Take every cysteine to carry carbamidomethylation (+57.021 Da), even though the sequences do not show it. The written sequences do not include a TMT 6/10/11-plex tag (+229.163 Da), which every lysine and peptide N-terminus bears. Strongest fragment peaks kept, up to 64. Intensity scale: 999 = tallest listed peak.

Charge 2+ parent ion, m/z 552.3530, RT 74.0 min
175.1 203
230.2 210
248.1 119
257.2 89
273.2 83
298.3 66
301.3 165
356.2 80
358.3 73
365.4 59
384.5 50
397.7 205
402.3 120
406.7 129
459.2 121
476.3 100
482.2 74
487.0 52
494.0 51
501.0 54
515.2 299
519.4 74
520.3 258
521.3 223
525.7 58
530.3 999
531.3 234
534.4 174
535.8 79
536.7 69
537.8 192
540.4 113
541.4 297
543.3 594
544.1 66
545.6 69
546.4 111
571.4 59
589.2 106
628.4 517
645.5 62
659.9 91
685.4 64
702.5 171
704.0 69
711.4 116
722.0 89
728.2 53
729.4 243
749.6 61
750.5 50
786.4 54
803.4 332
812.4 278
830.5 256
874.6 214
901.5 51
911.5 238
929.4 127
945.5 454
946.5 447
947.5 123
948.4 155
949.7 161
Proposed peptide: ATLITTVR
Match confidence: 99%
Next best: none in contention
PTMs: only the fixed ones; Molecular formula: C46[13C]4H91N12[15N]O14; Theoretical neutral mass: 1102.6913 Da; Mass error: +0.1 ppm; Bond coverage: 7 of 7; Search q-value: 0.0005; Protein match: DNA double-strand break repair Rad50 ATPase (PAPYR_5885, A0ABQ8UKV2); Protein's organism: Paratrimastix pyriformis
Matched peaks: 175.1 [y1], 476.3 [y4], 589.2 [y5], 702.5 [y6], 803.4 [y7], 301.3 [b1], 402.3 [b2], 515.2 [b3], 628.4 [b4], 729.4 [b5], 830.5 [b6], 929.4 [b7], 257.2 [y2-NH3], 358.3 [y3-NH3], 459.2 [y4-NH3], 571.4 [y5-H2O], 685.4 [y6-NH3], 786.4 [y7-NH3], 711.4 [b5-H2O], 812.4 [b6-H2O], 911.5 [b7-H2O], 273.2 [a1], 901.5 [a7], 543.3 [prec-H2O++]

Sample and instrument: Material from Paratrimastix pyriformis was analysed. The sample: material: cells; tmt channels: differential centrifugation subcellular fractions (LOPIT). enzyme=trypsin. MS2 spectra: CID, acquired on Orbitrap Fusion. Fragment masses are of low resolution, good to about 0.5 m/z.